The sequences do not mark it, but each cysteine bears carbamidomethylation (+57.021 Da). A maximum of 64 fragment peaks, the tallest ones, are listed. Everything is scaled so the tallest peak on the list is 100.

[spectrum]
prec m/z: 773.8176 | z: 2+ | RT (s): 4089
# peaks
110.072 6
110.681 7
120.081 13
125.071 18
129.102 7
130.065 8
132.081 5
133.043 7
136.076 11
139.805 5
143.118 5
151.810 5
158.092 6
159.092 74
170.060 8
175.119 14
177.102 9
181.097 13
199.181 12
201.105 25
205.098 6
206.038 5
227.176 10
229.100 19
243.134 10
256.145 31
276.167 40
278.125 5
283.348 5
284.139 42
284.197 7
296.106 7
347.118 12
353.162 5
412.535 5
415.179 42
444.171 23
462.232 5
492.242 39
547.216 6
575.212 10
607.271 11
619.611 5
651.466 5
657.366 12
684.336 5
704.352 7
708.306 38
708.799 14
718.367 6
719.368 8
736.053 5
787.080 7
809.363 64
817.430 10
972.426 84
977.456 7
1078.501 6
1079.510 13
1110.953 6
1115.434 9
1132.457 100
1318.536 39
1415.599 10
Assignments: y1 (175.12), y2 (276.17), y4 (492.24), y5 (607.27), y7 (809.36), y8 (972.43), y9 (1132.46), y10 (1318.54), y11 (1415.60), b2 (229.10), b3 (415.18), b4 (575.21), y1-NH3 (158.09), y9-NH3 (1115.43), a2 (201.11), a4 (547.22), internal PW-CO (256.15), internal PW (284.14), internal WC (347.12), internal PWC (444.17), imm(C(cam)) (133.04), imm(Y) (136.08), imm(W) (159.09)
Matches:
  MPWCYTTDSETR - 99%
Monoisotopic mass: 1545.6228 Da; Precursor mass error: -1.4 ppm; Share of listed intensity explained: 68%; From protein: Plasminogen (plg, A0A8C4EPU0); Location: 332-343; Order not shown by the fragments: S9-E10

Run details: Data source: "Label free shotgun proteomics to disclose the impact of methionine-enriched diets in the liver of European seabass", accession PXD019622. Organism(s): Dicentrarchus labrax. Sample conditions: material: liver; time: 85 days of feeding. The protease here was trypsin. Acquisition instrument: Q Exactive.